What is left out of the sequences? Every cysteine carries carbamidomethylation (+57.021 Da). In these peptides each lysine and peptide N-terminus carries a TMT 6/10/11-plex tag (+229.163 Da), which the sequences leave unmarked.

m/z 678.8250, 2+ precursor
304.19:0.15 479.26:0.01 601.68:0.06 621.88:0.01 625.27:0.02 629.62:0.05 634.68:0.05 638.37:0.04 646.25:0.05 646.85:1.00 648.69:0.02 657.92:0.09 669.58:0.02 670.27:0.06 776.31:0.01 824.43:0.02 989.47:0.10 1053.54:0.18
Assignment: NYM[+15.9949]AVNDER
Estimated probability: 90%
Mods: oxidation on M3 | Elemental formula: C53[13C]4H90N15[15N]O20S | Mass error: +0.9 ppm | Matched intensity: 19% | Cleavages seen: 2 of 8 | Protein: Multidrug resistance-associated protein (PAPYR_3321, A0ABQ8UMA8) | Measured neutral mass: 1355.635 Da | Order not shown by the fragments: N1-V5, N6-D7, E8-R9
Assignments: 304.19: y2+; 479.26: a2+; 824.43: b5+; 1053.54: b7+

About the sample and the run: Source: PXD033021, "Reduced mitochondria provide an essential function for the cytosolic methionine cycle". Sample: Paratrimastix pyriformis. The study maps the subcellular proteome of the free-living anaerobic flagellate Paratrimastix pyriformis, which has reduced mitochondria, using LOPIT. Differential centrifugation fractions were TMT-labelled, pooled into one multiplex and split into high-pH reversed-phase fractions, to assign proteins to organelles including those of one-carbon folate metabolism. Sample conditions: material: cells; tmt channels: differential centrifugation subcellular fractions (LOPIT). Proteolytic enzyme: trypsin. Spectra were recorded on Orbitrap Fusion using CID fragmentation. Fragment tolerance: 0.5 m/z.